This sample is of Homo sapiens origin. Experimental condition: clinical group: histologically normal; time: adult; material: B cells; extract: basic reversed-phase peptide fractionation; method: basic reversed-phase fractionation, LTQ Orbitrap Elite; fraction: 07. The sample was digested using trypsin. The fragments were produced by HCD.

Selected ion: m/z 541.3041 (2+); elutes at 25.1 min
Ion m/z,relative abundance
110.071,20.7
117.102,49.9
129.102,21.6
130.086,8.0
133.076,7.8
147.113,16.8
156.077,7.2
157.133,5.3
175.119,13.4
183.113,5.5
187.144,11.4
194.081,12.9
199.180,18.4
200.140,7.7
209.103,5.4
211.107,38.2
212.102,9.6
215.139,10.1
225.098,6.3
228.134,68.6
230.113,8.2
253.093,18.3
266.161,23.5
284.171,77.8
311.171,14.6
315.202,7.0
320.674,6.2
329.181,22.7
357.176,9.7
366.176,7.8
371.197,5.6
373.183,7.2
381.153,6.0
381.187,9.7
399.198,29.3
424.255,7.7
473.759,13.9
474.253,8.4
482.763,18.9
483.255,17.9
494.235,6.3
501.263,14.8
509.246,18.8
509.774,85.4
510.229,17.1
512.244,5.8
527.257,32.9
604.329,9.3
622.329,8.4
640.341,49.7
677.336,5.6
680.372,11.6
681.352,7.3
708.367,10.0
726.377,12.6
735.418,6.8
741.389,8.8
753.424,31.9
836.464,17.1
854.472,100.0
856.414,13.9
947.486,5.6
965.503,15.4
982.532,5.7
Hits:
1. VQTLLQDHK	fairly high
Modifications: none | Molecular formula: C47H80N14O15 | Precursor mass error: +0.8 ppm | Precursor neutral mass: 1080.594 Da
Explained peaks: {"imm. H": 110.071, "y1-H2O": 129.102, "y1-NH3": 130.086, "y1": 147.113, "TL-CO internal": 187.144, "a2": 200.140, "b2-NH3": 211.107, "QT-H2O internal": 212.102, "TL internal": 215.139, "DH-CO internal": 225.098, "b2": 228.134, "QT internal": 230.113, "DH internal": 253.093, "y2-H2O": 266.161, "y2": 284.171, "b3-H2O": 311.171, "y5++": 320.674, "b3": 329.181, "LQD internal": 357.176, "QDH internal": 381.153, "y3-H2O": 381.187, "y3": 399.198, "b4-H2O": 424.255, "y8-H2O++": 482.763, "y8-NH3++": 483.255, "LQDH internal": 494.235, "y4-H2O": 509.246, "y4-NH3": 510.229, "y4": 527.257, "y5-H2O": 622.329, "y5": 640.341, "y6-H2O": 735.418, "y6": 753.424, "y7-H2O": 836.464, "y7": 854.472, "y8-NH3": 965.503, "y8": 982.532}